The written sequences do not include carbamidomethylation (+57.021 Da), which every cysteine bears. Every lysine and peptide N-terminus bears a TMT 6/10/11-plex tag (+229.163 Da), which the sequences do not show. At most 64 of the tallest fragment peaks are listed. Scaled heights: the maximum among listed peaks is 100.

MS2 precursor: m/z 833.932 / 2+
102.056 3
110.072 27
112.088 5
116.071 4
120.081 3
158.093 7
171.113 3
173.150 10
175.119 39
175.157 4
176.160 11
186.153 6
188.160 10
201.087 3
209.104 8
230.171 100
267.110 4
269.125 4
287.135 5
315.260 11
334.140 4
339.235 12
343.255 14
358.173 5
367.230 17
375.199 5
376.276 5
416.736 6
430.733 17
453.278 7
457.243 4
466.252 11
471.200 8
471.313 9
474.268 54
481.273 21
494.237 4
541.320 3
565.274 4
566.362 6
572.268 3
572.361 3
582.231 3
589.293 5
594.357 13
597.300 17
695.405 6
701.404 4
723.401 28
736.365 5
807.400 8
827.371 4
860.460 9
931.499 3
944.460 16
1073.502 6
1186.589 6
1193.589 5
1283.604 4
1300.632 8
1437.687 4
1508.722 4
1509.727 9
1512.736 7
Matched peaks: 102.056 E immonium, 110.072 H immonium, 112.088 R-NH3 immonium, 120.081 F immonium, 158.093 y1-NH3, 171.113 int VA, 175.119 y1, 201.087 int AE, 209.104 int HA, 230.171 whole tag, 267.110 int EH, 287.135 y2-NH3, 334.140 int AFD, 339.235 a1, 358.173 y3-NH3, 367.230 b1, 375.199 y3, 453.278 a2, 457.243 y4-NH3, 466.252 b6²⁺, 471.200 int HAFD, 474.268 y4, 481.273 b2, 494.237 int NLEH, 566.362 a3, 572.268 y5-NH3, 589.293 y5, 594.357 b3, 597.300 b8²⁺, 695.405 a4, 723.401 b4, 736.365 y6, 807.400 y7, 860.460 b5, 931.499 b6, 944.460 y8, 1073.502 y9, 1186.589 y10, 1193.589 b8, 1283.604 y11-NH3, 1300.632 y11
Candidate: HNLEHAFDVAER (0.99)
Molecular formula: C70[13C]4H112N21[15N]O22
Monoisotopic mass: 1665.8426 Da
Intensity explained: 77%
Bond coverage: 10 of 11
Precursor neutral mass: 1665.849 Da

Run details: Taxonomy: Mus musculus. Recorded for this sample: material: skeletal muscle. Protease used: trypsin. Analysis was carried out on Q Exactive HF.